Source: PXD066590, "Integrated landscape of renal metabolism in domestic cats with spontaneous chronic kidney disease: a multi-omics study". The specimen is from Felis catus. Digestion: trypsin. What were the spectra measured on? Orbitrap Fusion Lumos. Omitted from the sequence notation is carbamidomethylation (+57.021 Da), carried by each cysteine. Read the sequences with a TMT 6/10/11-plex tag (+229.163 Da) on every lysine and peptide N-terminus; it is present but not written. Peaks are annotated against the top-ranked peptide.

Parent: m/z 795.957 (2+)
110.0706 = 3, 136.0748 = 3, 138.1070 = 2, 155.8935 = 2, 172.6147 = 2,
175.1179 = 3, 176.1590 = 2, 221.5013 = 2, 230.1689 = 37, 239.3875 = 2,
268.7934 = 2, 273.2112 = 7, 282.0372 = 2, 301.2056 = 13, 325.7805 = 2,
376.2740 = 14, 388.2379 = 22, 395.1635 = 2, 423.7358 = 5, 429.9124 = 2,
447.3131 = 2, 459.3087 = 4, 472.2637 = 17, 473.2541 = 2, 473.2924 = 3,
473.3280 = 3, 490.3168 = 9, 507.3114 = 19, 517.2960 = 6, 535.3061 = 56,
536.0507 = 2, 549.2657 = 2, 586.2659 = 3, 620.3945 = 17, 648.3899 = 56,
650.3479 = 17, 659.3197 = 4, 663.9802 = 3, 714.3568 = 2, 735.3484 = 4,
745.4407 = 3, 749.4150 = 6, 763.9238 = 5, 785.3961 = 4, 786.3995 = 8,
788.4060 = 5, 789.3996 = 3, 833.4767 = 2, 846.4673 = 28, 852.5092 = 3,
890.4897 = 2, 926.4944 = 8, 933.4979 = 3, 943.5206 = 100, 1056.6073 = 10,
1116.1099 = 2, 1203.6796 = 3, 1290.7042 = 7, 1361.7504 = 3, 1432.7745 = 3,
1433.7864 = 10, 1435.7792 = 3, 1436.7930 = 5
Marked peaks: y6 = 943.5206; b4 = 648.3899; b3 = 535.3061; intact tag = 230.1689; y5 = 846.4673; b2 = 388.2379; a3 = 507.3114; a4 = 620.3945; y3 = 650.3479; y6^2 = 472.2637; y1 = 376.2740; b1 = 301.2056; y7 = 1056.6073; y2 = 490.3168; y6-NH3 = 926.4944; a1 = 273.2112; y9 = 1290.7042; b3-H2O = 517.2960; y4 = 749.4150; y5^2 = 423.7358; y8 = 1203.6796; y2-NH3 = 473.2924; b5 = 745.4407
Leading candidate: ASFLPPVCNK (prob. 99%)
Formula: C67[13C]8H121N15[15N]2O18S
Monoisotopic mass: 1589.9005 Da
Bonds covered: 9 of 9
Taxon: Felis catus